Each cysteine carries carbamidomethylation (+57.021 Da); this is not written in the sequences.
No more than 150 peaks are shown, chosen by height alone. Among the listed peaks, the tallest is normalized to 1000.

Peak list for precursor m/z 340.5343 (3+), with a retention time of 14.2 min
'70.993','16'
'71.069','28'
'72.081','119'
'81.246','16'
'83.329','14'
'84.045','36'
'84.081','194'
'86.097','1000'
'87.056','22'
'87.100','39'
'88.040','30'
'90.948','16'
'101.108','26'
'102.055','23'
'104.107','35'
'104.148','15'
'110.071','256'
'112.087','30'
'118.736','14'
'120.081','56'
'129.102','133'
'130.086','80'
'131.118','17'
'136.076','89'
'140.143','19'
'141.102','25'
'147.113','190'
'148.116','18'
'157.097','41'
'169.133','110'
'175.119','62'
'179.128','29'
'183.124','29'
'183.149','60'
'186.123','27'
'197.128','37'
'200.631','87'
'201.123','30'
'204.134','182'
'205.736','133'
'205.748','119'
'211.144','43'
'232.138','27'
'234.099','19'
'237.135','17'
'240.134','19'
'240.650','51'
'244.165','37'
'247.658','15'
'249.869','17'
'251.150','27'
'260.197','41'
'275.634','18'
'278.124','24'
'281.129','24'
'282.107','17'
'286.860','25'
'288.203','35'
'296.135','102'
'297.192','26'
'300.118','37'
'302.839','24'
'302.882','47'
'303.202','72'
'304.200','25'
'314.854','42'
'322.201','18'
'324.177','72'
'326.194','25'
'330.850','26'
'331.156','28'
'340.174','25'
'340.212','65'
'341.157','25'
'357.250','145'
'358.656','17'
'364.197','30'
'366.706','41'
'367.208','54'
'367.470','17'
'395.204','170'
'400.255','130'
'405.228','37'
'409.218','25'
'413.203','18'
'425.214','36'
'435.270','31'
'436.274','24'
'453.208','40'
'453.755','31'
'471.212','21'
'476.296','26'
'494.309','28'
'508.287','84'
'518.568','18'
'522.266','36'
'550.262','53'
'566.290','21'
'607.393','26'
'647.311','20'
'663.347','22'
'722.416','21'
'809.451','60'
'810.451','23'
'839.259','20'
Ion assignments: {"84.081": "immonium K-NH3", "86.097": "immonium L/I", "87.100": "immonium L/I iso1", "88.040": "immonium D", "101.108": "immonium K", "110.071": "immonium H", "129.102": "y1-H2O", "130.086": "y1-NH3", "147.113": "y1", "148.116": "y1 iso1", "179.128": "y3²⁺", "183.149": "a2", "211.144": "b2", "247.658": "y4²⁺", "260.197": "y2", "282.107": "int PSD-H2O", "300.118": "int PSD", "302.839": "y8³⁺", "304.200": "y5²⁺", "357.250": "y3", "405.228": "y7²⁺", "413.203": "b4", "453.208": "int SDLH", "453.755": "y8²⁺", "476.296": "y4-H2O", "494.309": "y4", "550.262": "int PSDLH", "607.393": "y5", "647.311": "int PSDLHP", "663.347": "b6", "722.416": "y6", "809.451": "y7", "810.451": "y7 iso1"}
Leading candidate: LPSDLHPIK
Certainty: confident, 99%
Other possibilities: none
Elemental formula: C47H78N12O13 | Calculated monoisotopic mass: 1018.5811 Da | Explained intensity: 47% | Backbone bonds with an ion: 8 of 8 | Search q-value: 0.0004 | From protein: DNA-directed RNA polymerase II subunit RPB1 (Polr2a, P08775)

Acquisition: The sample comes from Mus musculus. Digested with trypsin. Spectra were recorded on Q Exactive using HCD fragmentation.